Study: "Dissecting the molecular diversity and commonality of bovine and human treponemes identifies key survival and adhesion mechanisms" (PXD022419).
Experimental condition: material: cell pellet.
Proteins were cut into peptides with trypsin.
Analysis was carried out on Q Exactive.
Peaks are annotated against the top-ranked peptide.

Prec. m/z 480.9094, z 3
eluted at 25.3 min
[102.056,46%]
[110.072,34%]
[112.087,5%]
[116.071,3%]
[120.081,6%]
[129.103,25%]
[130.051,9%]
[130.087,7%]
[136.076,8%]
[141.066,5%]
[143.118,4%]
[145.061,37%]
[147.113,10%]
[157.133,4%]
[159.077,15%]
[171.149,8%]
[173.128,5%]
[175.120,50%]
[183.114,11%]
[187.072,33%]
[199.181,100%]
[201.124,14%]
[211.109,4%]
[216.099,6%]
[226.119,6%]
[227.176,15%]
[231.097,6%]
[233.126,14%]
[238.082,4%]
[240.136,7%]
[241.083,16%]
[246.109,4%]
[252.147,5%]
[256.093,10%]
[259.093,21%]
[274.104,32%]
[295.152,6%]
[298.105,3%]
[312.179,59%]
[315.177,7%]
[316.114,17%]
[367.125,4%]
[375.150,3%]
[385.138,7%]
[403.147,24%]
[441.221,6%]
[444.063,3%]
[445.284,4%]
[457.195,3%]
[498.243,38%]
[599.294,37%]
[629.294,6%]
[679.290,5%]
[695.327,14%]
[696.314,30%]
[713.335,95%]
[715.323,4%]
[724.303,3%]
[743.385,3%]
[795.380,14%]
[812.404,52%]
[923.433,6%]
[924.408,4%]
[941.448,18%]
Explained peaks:
- imm E, 102.056
- imm H, 110.072
- imm R-NH3, 112.087
- int(TG-H2O), 141.066
- int(SG), 145.061
- int(TG), 159.077
- int(LS-CO), 173.128
- y1, 175.120
- int(LS-H2O), 183.114
- int(GE), 187.072
- a2, 199.181
- int(LS), 201.124
- int(NT), 216.099
- b2, 227.176
- int(EE-CO), 231.097
- int(EE-H2O), 241.083
- int(SGE-H2O), 256.093
- int(EE), 259.093
- int(SGE), 274.104
- y2-NH3, 295.152
- int(GEE-H2O), 298.105
- y2, 312.179
- int(GEE), 316.114
- int(SGEE), 403.147
- y3, 441.221
- y4, 498.243
- y5, 599.294
- y6-H2O, 695.327
- y6-NH3, 696.314
- y6, 713.335
- y7-NH3, 795.380
- y7, 812.404
- y8-H2O, 923.433
- y8, 941.448
Suggested sequence: LLSGEEVNTGEHR
How sure: confident, 99%
Mods: none | Formula: C59H97N19O23 | Bonds covered: 9 of 12 | From protein: Glucose-6-phosphate isomerase (pgi, A0AA87TEM5) | Residues: 79-91 | Order not fixed by the main ion series: S3-E5